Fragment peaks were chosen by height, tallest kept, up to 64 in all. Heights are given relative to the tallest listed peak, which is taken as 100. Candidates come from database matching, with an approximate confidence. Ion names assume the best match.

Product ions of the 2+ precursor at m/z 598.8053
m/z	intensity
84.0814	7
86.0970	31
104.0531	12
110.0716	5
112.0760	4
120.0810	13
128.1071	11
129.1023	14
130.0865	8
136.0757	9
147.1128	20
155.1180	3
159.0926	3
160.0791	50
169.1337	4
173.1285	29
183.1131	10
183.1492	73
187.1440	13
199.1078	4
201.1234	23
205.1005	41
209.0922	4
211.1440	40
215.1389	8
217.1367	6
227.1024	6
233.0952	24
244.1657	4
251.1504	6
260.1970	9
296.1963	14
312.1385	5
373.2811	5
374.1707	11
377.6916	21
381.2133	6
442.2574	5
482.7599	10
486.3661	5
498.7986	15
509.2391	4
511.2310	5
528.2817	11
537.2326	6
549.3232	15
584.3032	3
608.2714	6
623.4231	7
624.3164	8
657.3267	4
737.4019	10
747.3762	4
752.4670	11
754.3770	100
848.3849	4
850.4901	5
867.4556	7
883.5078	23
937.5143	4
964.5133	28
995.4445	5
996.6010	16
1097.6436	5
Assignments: 147.11 [y1 +K]; 381.21 [y3 +YA]; 528.28 [y4 +F]; 657.33 [y5 +E]; 754.38 [y6 +P]; 377.69 [y6²⁺]; 867.46 [y7 +L]; 964.51 [y8 +P]; 482.76 [y8²⁺]; 233.10 [b2 +MT]; 129.10 [y1-H2O]; 130.09 [y1-NH3]; 201.12 [y2-NH3]; 312.14 [b3-H2O]; 205.10 [a2]; 183.15 [internal-PL-CO]; 199.11 [internal-TP]; 209.09 [internal-PE-H2O]; 211.14 [internal-PL]; 227.10 [internal-PE]; 374.17 [internal-PEF]; 537.23 [internal-PEFY]; 584.30 [internal-PLPEF]; 608.27 [internal-PEFYA]; 747.38 [internal-PLPEFY]; 84.08 [immonium K-NH3]; 86.10 [immonium L/I]; 104.05 [immonium M]; 120.08 [immonium F]; 136.08 [immonium Y]
Putative IDs:
1. MTPLPEFYAK - 99%
Mods: none
Monoisotopic mass: 1195.5947 Da
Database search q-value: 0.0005
Source protein: Annexin (PSYICH_LOCUS1839, A0A9P0G7L0)
Protein positions: 250-259
Precursor neutral mass: 1195.596 Da
Peptide ends: one end was not made by the enzyme
Residues whose order the peaks leave open: M1-T2, Y8-A9

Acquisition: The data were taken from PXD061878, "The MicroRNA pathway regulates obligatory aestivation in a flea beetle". The sample was prepared from Psylliodes chrysocephalus. Proteins were subjected to digestion with trypsin. Spectra were acquired by HCD fragmentation; the instrument was Q Exactive.